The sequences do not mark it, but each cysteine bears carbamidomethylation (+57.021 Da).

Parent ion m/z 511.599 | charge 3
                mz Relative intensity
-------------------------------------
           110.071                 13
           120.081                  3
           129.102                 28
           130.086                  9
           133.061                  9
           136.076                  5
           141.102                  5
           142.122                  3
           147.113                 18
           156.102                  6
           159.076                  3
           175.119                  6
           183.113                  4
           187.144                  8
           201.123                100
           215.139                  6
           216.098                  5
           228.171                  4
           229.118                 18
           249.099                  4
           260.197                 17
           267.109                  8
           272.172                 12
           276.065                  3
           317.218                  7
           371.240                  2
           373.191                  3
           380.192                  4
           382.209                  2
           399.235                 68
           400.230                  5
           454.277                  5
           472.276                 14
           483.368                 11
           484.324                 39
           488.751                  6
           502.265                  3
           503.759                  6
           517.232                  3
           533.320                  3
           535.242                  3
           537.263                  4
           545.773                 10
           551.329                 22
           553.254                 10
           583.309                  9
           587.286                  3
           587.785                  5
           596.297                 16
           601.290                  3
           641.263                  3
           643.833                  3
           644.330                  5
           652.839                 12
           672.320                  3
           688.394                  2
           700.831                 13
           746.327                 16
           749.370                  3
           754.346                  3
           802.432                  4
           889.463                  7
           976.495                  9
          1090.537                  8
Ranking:
  DILTNSSNHPHGIK	confident
Modified residues: none | Molecular formula: C65H105N21O22 | Matched intensity: 53% | Backbone bonds with an ion: 12 of 13 | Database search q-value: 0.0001
Fragment annotation:
110.071 immonium H
129.102 y1-H2O
130.086 y1-NH3
147.113 y1
187.144 int LT-CO
201.123 a2
215.139 int LT
216.098 int TN
229.118 b2
260.197 y2
317.218 y3
454.277 y4
488.751 y9(2+)
537.263 y10-NH3(2+)
545.773 y10(2+)
551.329 y5
587.286 y11-H2O(2+)
587.785 y11-NH3(2+)
596.297 y11(2+)
643.833 y12-H2O(2+)
644.330 b6
652.839 y12(2+)
688.394 y6
802.432 y7
889.463 y8
976.495 y9
1090.537 y10

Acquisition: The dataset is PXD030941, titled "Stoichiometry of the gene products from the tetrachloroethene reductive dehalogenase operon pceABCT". Species sampled: Dehalobacter restrictus. Enzyme used for proteolysis: trypsin. Instrument used: Orbitrap Exploris 480. Fragmentation used: HCD.